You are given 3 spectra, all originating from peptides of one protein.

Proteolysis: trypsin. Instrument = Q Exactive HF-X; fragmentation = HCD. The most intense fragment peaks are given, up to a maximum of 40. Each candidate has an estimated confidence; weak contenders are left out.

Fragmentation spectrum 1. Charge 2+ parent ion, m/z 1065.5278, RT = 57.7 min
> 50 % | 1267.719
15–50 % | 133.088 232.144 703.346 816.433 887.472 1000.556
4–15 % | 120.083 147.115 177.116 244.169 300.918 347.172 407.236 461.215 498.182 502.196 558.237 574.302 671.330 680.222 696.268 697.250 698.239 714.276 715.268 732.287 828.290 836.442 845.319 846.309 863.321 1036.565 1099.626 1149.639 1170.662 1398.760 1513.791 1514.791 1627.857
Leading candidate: ETTGNNDMPAVIALELNDGR
Probability correct: 0.99
Peak assignments: y2 = 232.144, y3 = 347.172, y4 = 461.215, y5 = 574.302, y6 = 703.346, b7-H2O = 714.276, b7-NH3 = 715.268, b7 = 732.287, y7 = 816.433, b8-H2O = 845.319, b8-NH3 = 846.309, y8 = 887.472, y9 = 1000.556, y10 = 1099.626, y11 = 1170.662, y12 = 1267.719, y13 = 1398.760, y14 = 1513.791, y14 isotope = 1514.791

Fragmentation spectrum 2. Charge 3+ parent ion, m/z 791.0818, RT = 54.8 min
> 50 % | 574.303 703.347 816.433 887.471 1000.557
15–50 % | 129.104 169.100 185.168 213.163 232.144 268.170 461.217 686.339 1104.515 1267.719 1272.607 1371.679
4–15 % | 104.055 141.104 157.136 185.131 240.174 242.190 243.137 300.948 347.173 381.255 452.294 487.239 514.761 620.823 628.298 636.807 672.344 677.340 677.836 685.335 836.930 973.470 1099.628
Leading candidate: LKETTGNNDMPAVIALELNDGR
Probability correct: 0.99
Peak assignments: immonium M = 104.055, internal PA-CO = 141.104, internal IA-CO = 157.136, internal PA = 169.100, internal IA = 185.131, internal VI-CO = 185.168, internal VI = 213.163, y2 = 232.144, b2 = 242.190, internal LE = 243.137, internal PAV = 268.170, y3 = 347.173, internal PAVI = 381.255, internal PAVIA = 452.294, y4 = 461.217, b9++ = 487.239, y5 = 574.303, b12-NH3++ = 628.298, b12++ = 636.807, b13-H2O++ = 677.340, b13-H2O++ isotope = 677.836, y6-H2O = 685.335, b13++ = 686.339, y6 = 703.347, y7 = 816.433, y8 = 887.471, b9 = 973.470, y9 = 1000.557, y10 = 1099.628, b10 = 1104.515, y12 = 1267.719, b12 = 1272.607, b13 = 1371.679

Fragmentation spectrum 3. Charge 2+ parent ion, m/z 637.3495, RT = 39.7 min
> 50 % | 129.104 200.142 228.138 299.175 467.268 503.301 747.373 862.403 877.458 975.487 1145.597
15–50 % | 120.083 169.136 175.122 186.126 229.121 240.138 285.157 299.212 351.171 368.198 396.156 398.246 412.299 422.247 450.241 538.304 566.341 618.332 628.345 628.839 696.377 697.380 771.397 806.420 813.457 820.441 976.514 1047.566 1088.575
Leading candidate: KGLLDEDTLNR
Probability correct: 0.99
Peak assignments: y1 = 175.122, b2 = 186.126, b3 = 299.212, b4 = 412.299, y4 = 503.301, y5 = 618.332, precursor-H2O++ = 628.345, precursor-NH3++ = 628.839, y6 = 747.373, b7 = 771.397, y7 = 862.403, y8 = 975.487, y9 = 1088.575, y10 = 1145.597
Probably co-isolated: NLAVASTM[Oxidation]GPGLK (2+), giving b2 = 228.138, b3 = 299.175, b4 = 398.246, y8 = 806.420, y9 = 877.458, y11 = 1047.566

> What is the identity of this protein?
DUF1846 domain-containing protein (BTBSAS_50129, A0A1D2LNM7, Brochothrix thermosphacta).

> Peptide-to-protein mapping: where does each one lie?
KGLLDEDTLNR (317-327), LKETTGNNDMPAVIALELNDGR (355-376), ETTGNNDMPAVIALELNDGR (357-376).

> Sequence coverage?
33 of 502 residues (7%).